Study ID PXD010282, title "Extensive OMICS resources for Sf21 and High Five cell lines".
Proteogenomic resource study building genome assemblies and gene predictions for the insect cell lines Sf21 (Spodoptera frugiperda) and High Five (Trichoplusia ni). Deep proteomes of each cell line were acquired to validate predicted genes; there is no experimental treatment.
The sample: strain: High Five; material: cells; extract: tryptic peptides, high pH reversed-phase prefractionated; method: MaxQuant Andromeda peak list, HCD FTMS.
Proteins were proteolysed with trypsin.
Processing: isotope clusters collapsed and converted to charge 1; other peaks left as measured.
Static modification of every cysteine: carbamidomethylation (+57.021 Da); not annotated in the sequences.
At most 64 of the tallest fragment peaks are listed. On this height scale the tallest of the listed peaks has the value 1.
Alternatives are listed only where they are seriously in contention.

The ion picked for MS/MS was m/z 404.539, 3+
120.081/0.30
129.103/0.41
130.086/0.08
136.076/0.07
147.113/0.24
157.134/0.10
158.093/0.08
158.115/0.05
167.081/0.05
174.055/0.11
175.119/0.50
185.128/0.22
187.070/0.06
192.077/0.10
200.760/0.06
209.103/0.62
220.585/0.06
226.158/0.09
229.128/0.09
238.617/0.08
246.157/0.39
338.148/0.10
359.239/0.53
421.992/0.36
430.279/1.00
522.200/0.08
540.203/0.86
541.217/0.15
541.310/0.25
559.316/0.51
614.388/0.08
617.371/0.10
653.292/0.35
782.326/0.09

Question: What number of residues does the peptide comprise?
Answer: Number of residues: 11.

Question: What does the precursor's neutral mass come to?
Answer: The value is 1210.595 Da, the product of (m/z − 1.00728) and 3.

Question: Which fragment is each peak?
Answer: 175.119 y(1) +R, 246.157 y(2) +A, 359.239 y(3) +L, 430.279 y(4) +A, 559.316 y(5) +E, 209.103 b(2) +AH, 338.148 b(3) +E, 540.203 b(5) +SD, 653.292 b(6) +L, 782.326 b(7) +E, 158.093 y(1)-NH3, 229.128 y(2)-NH3, 541.310 y(5)-H2O, 522.200 b(5)-H2O, 157.134 internal-AL-CO, 185.128 internal-AL

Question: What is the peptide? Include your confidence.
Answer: AHESDLEALAR
Estimated confidence: firm
Alternative assignments: none in contention

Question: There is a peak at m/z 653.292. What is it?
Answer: The peak at m/z 653.292 is the ion b(6), which here means the first 6 residues (AHESDL), charge 1+.

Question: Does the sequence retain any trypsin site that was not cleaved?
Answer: No, none.

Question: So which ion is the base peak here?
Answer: For m/z 430.279, the assignment is y(4): the last 4 residues (ALAR), charge 1+.

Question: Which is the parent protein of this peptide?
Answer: Serine/threonine-protein kinase 10-like (LOC113505713, A0A7E5WVK8, Trichoplusia ni), residues 999 to 1009.